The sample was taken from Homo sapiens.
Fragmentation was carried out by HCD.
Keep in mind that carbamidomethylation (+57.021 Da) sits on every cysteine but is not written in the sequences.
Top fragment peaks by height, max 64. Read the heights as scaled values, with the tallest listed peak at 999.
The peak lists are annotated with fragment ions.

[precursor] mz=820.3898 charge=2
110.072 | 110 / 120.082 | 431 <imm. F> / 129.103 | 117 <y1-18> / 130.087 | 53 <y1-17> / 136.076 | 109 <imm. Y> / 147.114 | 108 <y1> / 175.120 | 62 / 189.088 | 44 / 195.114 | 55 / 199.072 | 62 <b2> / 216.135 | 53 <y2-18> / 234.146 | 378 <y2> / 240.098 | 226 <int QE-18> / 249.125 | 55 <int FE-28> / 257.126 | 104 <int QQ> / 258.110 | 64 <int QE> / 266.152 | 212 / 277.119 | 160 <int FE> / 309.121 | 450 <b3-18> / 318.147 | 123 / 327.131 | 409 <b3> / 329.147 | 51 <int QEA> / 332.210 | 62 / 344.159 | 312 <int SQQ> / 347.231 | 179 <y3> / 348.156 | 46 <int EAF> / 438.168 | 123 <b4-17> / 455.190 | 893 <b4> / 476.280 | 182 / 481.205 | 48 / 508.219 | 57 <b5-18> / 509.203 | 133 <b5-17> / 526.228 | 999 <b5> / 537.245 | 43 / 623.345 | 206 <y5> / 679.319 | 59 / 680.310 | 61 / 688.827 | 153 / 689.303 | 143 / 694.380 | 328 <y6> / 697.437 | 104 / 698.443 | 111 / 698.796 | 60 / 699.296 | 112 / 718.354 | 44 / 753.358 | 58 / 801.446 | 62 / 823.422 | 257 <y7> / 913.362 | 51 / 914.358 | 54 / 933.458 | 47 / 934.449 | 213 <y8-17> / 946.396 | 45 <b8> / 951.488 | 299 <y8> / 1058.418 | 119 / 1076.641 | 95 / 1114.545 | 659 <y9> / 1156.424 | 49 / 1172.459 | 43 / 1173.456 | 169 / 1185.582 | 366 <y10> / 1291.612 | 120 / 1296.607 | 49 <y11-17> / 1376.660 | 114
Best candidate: [-17.0265]-QSQQAYQEAFEISK (near certain)
PTMs: cyclisation to pyroglutamate on the N-terminus
Molecular formula: C72H106N18O26
Theoretical neutral mass: 1638.7526 Da
Mass error: +7.6 ppm
Taxon: Homo sapiens
Order not fixed by the main ion series: Q1-S2, F10-E11